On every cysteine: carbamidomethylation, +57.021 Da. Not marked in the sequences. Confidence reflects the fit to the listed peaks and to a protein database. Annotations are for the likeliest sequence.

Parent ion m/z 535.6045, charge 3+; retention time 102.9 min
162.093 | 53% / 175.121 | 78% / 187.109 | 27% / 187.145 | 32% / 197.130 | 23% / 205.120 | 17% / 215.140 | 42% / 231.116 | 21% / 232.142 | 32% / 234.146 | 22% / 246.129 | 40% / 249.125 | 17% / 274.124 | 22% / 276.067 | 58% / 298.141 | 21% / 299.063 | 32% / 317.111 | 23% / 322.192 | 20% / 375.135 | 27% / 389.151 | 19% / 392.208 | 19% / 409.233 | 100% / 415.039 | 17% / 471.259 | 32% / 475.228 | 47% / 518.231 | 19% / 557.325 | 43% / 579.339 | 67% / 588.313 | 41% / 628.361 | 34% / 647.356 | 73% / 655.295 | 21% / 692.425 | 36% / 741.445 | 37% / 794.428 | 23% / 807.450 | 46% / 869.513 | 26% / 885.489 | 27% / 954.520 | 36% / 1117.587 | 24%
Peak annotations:
175.121,y1
187.109,a2
205.120,y3^2
375.135,b3
389.151,DCL internal
392.208,y3-NH3
409.233,y3
579.339,y5
692.425,y6
807.450,y7
954.520,y8
1117.587,y9
Candidate: VDCLYFDLGLPHR, very high, 99%
PTMs: only the fixed ones
Elemental formula: C73H109N19O20S
Matched intensity: 36%

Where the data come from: Sample species: Bombyx mori. Experimental condition: material: whole animal; time: egg, freshly laid (white); stage: egg. The digesting enzyme was trypsin. Instrument: Orbitrap Exploris 480, HCD.